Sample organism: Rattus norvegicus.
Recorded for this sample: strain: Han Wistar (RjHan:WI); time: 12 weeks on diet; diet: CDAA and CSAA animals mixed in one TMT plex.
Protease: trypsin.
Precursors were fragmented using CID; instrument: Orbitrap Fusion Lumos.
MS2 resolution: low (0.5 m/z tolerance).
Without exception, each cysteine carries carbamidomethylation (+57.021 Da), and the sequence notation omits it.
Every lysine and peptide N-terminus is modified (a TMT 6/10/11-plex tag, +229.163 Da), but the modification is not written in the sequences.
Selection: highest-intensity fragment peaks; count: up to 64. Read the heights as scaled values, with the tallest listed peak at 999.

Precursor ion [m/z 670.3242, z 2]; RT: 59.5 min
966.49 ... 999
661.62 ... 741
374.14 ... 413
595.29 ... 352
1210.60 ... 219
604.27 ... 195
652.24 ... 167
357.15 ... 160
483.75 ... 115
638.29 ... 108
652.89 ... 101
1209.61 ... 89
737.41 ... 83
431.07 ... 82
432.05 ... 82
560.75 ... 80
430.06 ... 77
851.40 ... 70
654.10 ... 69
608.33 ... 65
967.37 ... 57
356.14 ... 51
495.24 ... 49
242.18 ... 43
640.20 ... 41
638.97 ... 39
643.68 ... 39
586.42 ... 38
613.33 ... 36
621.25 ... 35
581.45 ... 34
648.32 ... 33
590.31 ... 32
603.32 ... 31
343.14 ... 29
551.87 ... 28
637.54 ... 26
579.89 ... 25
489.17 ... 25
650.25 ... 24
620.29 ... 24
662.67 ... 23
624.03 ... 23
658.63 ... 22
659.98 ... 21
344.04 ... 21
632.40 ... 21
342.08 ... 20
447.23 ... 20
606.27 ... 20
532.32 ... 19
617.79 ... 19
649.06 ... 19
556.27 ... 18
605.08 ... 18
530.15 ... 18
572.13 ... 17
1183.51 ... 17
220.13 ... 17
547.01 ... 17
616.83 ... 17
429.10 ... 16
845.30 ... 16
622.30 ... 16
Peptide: QHLENDPGSN (near certain, 99%)
Mods: only the fixed ones
Calculated mass: 1338.6367 Da
Precursor mass error: -2.1 ppm
Share of listed intensity explained: 63%
Bonds covered: 6 of 9
Precursor neutral mass: 1338.634 Da
Cleavage: one end was not made by the enzyme
Annotation: 356.14 y4-H2O, 357.15 y4-NH3, 374.14 y4, 483.75 b6²⁺, 489.17 y5, 495.24 b2, 590.31 b3-H2O, 595.29 b9-H2O²⁺, 603.32 y6, 604.27 b9²⁺, 608.33 b3, 661.62 prec-H2O²⁺, 737.41 b4, 851.40 b5, 966.49 b6, 967.37 b6 isotope